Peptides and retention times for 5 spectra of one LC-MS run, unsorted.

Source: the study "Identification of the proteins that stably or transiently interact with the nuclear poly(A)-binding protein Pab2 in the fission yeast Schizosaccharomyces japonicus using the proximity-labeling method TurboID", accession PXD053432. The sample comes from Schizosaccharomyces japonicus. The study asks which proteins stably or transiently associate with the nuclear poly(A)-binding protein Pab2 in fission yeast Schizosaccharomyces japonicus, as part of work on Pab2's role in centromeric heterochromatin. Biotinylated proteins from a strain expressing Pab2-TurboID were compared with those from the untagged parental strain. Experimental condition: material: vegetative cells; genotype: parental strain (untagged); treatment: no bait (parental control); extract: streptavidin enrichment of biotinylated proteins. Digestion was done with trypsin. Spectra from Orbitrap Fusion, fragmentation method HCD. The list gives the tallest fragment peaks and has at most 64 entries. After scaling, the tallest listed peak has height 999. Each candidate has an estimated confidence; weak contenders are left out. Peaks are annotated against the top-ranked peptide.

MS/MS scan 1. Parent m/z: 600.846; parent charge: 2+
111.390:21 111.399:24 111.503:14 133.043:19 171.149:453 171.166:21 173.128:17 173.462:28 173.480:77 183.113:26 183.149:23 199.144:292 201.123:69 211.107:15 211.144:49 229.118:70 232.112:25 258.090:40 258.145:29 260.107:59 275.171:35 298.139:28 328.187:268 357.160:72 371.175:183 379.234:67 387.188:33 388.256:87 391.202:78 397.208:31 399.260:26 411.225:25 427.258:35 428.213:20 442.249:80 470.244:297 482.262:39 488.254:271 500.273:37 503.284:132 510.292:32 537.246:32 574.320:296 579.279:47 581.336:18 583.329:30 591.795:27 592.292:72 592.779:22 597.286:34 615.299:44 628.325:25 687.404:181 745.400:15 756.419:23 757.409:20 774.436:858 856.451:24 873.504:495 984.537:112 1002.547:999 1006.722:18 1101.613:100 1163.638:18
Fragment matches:
* 275.171 = y_2
* 388.256 = y_3
* 503.284 = y_4
* 574.320 = y_5
* 687.404 = y_6
* 774.436 = y_7
* 873.504 = y_8
* 1002.547 = y_9
* 1101.613 = y_10
* 199.144 = b_2
* 328.187 = b_3
* 427.258 = b_4
* 258.145 = y_2-NH3
* 756.419 = y_7-H2O
* 757.409 = y_7-NH3
* 984.537 = y_9-H2O
* 171.149 = a_2
* 399.260 = a_4
* 173.128 = int. SL-CO
* 183.113 = int. SL-H2O
* 201.123 = int. SL
* 211.107 = int. VE-H2O
* 229.118 = int. VE
* 387.188 = int. SLAD
* 428.213 = int. ADLQ
Leading candidate: VVEVSLADLQK (confidence 99%)
Retention time: 41.9 min

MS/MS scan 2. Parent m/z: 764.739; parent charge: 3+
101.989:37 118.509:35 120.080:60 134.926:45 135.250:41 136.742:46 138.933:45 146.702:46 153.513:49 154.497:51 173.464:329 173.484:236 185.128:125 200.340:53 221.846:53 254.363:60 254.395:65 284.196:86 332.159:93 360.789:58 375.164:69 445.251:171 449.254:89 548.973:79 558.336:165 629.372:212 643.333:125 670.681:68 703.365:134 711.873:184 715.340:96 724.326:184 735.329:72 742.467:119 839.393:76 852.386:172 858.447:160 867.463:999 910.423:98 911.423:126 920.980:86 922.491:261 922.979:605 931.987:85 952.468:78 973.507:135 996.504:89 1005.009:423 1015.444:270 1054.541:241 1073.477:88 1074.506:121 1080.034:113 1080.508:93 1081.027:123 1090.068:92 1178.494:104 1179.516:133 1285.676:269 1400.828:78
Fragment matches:
* 445.251 = y_4
* 558.336 = y_5
* 629.372 = y_6
* 1285.676 = y_12
* 711.873 = y_13²⁺
* 867.463 = y_16²⁺
* 1005.009 = y_18²⁺
* 1054.541 = y_19²⁺
* 703.365 = y_19³⁺
* 1090.068 = y_20²⁺
* 185.128 = b_2
* 284.196 = b_3
* 922.491 = y_17-H2O²⁺
* 922.979 = y_17-NH3²⁺
* 996.504 = y_18-NH3²⁺
* 449.254 = int. PTLH
Leading candidate: LAVM(+15.99)QPTLHPTSEELAIGNVR (confidence 99%)
Retention time: 41.8 min

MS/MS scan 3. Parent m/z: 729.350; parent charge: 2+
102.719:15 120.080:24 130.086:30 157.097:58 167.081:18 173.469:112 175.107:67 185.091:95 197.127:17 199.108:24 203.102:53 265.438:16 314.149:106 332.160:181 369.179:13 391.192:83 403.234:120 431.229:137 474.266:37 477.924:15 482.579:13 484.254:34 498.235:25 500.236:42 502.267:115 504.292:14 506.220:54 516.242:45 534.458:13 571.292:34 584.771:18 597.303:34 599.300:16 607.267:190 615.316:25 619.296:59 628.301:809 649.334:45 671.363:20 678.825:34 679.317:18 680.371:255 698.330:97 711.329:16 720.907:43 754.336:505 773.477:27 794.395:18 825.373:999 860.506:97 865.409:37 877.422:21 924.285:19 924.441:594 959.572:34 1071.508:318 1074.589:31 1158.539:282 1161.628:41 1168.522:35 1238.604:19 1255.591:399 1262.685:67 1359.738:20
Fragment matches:
* 391.192 = y_3
* 506.220 = y_4
* 607.267 = y_5
* 754.336 = y_6
* 825.373 = y_7
* 924.441 = y_8
* 1071.508 = y_9
* 1158.539 = y_10
* 1255.591 = y_11
* 628.301 = y_11²⁺
* 678.825 = y_12²⁺
* 203.102 = b_2
* 619.296 = y_11-H2O²⁺
* 185.091 = b_2-H2O
* 369.179 = b_4-H2O
* 516.242 = b_5-H2O
* 615.316 = b_6-H2O
* 175.107 = a_2
* 199.108 = int. TP
* 314.149 = int. PSF-H2O
* 332.160 = int. PSF
* 431.229 = int. PSFV
* 502.267 = int. PSFVA
* 649.334 = int. PSFVAF
* 120.080 = immonium F
Leading candidate: TTPSFVAFTDSER (confidence 99%)
Another precursor seems to contribute: VPTSDVSVVDLTVK (2+), giving b_2 197.127, b_5 500.236, b_6 599.300, y_7 773.477, y_8 860.506, y_9 959.572, y_11 1161.628, y_12 1262.685, y_13 1359.738
Retention time: 42.7 min

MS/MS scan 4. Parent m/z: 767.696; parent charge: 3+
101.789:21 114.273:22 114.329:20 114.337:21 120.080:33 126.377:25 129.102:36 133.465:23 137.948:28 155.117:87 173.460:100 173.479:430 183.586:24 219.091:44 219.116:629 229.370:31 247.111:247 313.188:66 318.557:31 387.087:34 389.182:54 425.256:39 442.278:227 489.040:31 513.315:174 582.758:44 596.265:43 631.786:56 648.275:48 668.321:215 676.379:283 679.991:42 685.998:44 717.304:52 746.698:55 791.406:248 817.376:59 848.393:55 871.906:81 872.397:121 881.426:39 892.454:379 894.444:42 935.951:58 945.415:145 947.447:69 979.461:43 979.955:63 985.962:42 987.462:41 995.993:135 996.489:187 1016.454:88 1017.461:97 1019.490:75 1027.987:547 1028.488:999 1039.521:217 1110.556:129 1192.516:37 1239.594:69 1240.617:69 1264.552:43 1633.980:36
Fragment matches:
* 442.278 = y_4
* 513.315 = y_5
* 676.379 = y_6
* 791.406 = y_7
* 892.454 = y_8
* 1039.521 = y_9
* 1110.556 = y_10
* 1239.594 = y_11
* 871.906 = y_15²⁺
* 935.951 = y_16²⁺
* 979.461 = y_17²⁺
* 1027.987 = y_18²⁺
* 247.111 = b_2
* 596.265 = b_10²⁺
* 631.786 = b_11²⁺
* 425.256 = y_4-NH3
* 995.993 = y_18-CH4SO²⁺
* 219.116 = a_2
* 313.188 = int. PSK
* 717.304 = int. PSKPM(+15.99)C(+57.02)
* 120.080 = immonium F
* 979.955 = y_17²⁺ 13C
* 996.489 = y_18-CH4SO²⁺ 13C
* 1028.488 = y_18²⁺ 13C
Leading candidate: M(+15.99)VPSKPM(+15.99)C(+57.02)VEAFTDYAPLGR (confidence 99%)
Retention time: 43.2 min

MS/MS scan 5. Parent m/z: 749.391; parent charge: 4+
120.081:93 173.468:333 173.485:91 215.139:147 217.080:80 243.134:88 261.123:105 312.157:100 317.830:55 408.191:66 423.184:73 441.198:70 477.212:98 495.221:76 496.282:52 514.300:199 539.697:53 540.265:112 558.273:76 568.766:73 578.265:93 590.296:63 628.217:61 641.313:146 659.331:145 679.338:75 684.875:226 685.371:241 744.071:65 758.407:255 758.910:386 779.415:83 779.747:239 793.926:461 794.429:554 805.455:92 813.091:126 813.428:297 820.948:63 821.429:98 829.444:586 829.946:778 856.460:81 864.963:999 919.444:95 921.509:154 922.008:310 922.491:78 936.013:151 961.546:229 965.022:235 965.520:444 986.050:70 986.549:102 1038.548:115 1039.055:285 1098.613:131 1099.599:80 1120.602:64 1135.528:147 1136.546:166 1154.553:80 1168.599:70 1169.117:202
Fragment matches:
* 514.300 = y_5
* 805.455 = y_7
* 961.546 = y_9
* 1098.613 = y_10
* 684.875 = y_13²⁺
* 758.407 = y_14²⁺
* 793.926 = y_15²⁺
* 829.444 = y_16²⁺
* 864.963 = y_17²⁺
* 921.509 = y_18²⁺
* 965.022 = y_19²⁺
* 1038.548 = y_20²⁺
* 1168.599 = y_22²⁺
* 779.415 = y_22³⁺
* 813.091 = y_23³⁺
* 243.134 = b_2
* 558.273 = b_5
* 659.331 = b_6
* 919.444 = b_8
* 856.460 = y_17-NH3²⁺
* 312.157 = b_3-H2O
* 441.198 = b_4-H2O
* 540.265 = b_5-H2O
* 641.313 = b_6-H2O
* 1135.528 = b_10-H2O
* 215.139 = a_2
* 217.080 = int. SE
* 261.123 = int. PY
* 408.191 = int. PYF
* 495.221 = int. PYFS
* 120.081 = immonium F
* 685.371 = y_13²⁺ 13C
* 758.910 = y_14²⁺ 13C
* 794.429 = y_15²⁺ 13C
* 813.428 = y_23³⁺ 13C
* 829.946 = y_16²⁺ 13C
* 922.008 = y_18²⁺ 13C
* 965.520 = y_19²⁺ 13C
Leading candidate: ELSEVTPYFSIAAAFGNVHGVYKPGNVK (confidence 99%)
Retention time: 58.3 min